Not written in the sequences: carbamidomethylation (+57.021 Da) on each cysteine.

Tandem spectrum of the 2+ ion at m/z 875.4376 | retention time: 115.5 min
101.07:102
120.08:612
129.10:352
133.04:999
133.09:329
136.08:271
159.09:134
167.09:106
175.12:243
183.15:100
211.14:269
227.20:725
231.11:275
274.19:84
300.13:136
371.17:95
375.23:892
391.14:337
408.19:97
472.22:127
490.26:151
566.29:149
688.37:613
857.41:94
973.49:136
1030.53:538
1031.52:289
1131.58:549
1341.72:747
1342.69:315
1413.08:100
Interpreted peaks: 120.08: Imm-F; 133.04: Imm-C(cam); 159.09: Imm-W; 175.12: y1; 183.15: int PL-CO; 211.14: int PL; 231.11: b2-H2O; 274.19: y2; 371.17: int CPL; 375.23: y3; 391.14: b3-H2O; 472.22: int TCPL; 490.26: y4; 566.29: y10++; 688.37: y6; 857.41: y7-NH3; 973.49: y8; 1030.53: y9; 1131.58: y10; 1341.72: y12
Candidate sequences:
  FTCPLTGVWPTN[Deamidated]TVR (0.99)
Elemental formula: C79H120N20O23S; Theoretical neutral mass: 1748.8556 Da; Mass error: +2.9 ppm; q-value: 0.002; Measured neutral mass: 1748.861 Da

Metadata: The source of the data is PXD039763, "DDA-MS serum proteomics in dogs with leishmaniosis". organism=Canis lupus familiaris. Serum from healthy and Leishmania-infected dogs was pooled and processed by enrichment and fractionation to build a DDA spectral library for later SWATH-MS. Pooled serum digested with trypsin, optionally ProteoMiner-enriched or SCX-fractionated (100, 200, 400 mM NH4HCO3); iRT peptides added; nanoLC 120 min gradient, Q Exactive Plus DDA Top10. Digestion: trypsin.